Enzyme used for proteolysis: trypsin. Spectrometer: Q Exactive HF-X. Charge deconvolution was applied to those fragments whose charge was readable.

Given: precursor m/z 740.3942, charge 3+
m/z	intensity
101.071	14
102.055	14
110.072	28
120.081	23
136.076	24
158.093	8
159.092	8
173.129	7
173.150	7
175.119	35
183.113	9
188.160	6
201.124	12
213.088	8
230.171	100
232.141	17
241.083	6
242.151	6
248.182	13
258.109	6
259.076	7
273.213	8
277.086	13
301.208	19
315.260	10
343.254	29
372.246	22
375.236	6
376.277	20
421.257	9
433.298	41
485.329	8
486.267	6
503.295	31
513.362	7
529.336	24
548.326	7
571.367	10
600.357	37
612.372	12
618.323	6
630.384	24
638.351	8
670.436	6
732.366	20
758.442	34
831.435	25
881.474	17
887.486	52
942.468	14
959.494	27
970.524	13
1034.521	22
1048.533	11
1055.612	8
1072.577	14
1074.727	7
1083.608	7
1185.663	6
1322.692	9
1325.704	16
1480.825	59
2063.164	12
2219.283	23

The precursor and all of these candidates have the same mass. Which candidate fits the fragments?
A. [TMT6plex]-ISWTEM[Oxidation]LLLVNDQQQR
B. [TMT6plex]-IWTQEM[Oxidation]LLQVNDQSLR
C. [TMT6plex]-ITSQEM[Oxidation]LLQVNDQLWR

The answer is B. Number of matched b and y ions: 2 for A, 15 for B and 2 for C.

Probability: 99%
Matched peaks:
Imm-Q	101.071
Imm-E	102.055
y1-NH3	158.093
Imm-W	159.092
y1	175.119
whole tag	230.171
a1	315.260
b1	343.254
y3	375.236
y4-NH3	486.267
y4	503.295
b2	529.336
b3-H2O	612.372
y5	618.323
b3	630.384
y6	732.366
b4	758.442
y7	831.435
b5	887.486
y8-NH3	942.468
y8	959.494
b6-CH4SO	970.524
b6	1034.521
y9	1072.577
b7-CH4SO	1083.608
y10	1185.663